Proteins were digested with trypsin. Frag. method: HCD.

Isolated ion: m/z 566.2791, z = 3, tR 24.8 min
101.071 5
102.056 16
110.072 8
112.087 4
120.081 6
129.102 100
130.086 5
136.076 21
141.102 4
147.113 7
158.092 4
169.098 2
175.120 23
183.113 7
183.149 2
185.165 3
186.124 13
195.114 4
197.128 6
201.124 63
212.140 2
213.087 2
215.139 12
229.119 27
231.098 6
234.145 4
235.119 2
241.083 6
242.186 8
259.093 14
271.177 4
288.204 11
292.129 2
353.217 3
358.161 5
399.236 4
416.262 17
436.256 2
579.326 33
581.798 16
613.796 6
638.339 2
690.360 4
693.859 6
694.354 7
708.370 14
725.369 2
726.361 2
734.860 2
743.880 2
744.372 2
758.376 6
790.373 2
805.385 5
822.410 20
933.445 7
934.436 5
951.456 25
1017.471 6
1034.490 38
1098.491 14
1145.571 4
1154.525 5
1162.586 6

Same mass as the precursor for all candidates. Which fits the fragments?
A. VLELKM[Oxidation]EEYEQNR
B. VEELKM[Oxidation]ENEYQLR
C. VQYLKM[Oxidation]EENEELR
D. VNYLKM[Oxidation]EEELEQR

Option B. Matched b and y ions: 1 for A, 12 for B, 2 for C and 1 for D.

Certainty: near certain
Assigned peaks: 201.124 = a2 | 1034.490 = y8-CH4SO | 579.326 = y4 | 229.119 = b2 | 951.456 = y7 | 175.120 = y1 | 136.076 = imm Y | 822.410 = y6 | 416.262 = y3 | 581.798 = y9-CH4SO^2 | 102.056 = imm E | 708.370 = y5 | 1098.491 = y8 | 259.093 = int EE | 288.204 = y2 | 242.186 = int LK | 933.445 = y7-H2O | 231.098 = int EE-CO | 613.796 = y9^2 | 1162.586 = y9-CH4SO | 241.083 = int EE-H2O | 934.436 = y7-NH3 | 101.071 = imm Q | 805.385 = y6-NH3 | 358.161 = b3 | 690.360 = y5-H2O | 158.092 = y1-NH3 | 271.177 = y2-NH3 | 399.236 = y3-NH3 | 112.087 = imm R-NH3 | 790.373 = y12-H2O^2 | 734.860 = y11^2 | 292.129 = int YQ